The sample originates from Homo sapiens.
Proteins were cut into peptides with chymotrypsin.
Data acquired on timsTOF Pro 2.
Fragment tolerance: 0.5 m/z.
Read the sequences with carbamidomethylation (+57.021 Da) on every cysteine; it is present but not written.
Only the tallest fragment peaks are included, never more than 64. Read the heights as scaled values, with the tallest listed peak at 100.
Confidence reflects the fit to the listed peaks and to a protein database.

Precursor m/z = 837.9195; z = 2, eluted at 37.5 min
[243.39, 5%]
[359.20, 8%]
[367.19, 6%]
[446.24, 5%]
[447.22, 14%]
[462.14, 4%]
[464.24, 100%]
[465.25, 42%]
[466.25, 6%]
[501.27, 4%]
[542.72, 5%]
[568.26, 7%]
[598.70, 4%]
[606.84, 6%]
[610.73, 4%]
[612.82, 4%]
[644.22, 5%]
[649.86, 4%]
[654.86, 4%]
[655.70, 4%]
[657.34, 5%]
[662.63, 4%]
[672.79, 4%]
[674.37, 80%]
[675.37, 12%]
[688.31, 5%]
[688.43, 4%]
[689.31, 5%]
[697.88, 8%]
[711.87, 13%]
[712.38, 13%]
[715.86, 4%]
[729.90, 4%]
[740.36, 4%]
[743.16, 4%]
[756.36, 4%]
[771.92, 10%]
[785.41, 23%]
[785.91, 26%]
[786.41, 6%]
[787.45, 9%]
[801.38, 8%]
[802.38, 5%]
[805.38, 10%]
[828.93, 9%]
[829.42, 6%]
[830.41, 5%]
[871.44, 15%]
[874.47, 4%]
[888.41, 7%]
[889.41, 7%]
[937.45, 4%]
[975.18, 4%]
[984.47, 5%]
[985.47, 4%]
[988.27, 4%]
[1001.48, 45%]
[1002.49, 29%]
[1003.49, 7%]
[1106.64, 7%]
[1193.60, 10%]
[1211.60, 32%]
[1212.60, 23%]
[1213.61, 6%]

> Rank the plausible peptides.
EGEESRISLPLPNFS (prob. 0.99)

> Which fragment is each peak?
| m/z | ion |
|---|---|
| 367.19 | y3 |
| 446.24 | y4-H2O |
| 447.22 | y4-NH3 |
| 464.24 | y4 |
| 465.25 | y4 iso1 |
| 657.34 | y6-NH3 |
| 674.37 | y6 |
| 675.37 | y6 iso1 |
| 688.31 | b6 |
| 711.87 | b13(2+) |
| 785.41 | b14(2+) |
| 787.45 | y7 |
| 801.38 | b7 |
| 802.38 | b7 iso1 |
| 828.93 | parent-H2O(2+) |
| 871.44 | b8-NH3 |
| 874.47 | y8 |
| 888.41 | b8 |
| 984.47 | b9-NH3 |
| 1001.48 | b9 |
| 1002.49 | b9 iso1 |
| 1193.60 | b11-H2O |
| 1211.60 | b11 |
| 1212.60 | b11 iso1 |

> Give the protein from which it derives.
Vimentin (VIM, P08670), residues 405 to 419.

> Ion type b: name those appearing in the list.
b6, b7, b8, b9, b11, b13 and b14.

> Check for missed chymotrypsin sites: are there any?
The peptide has 1, after F14.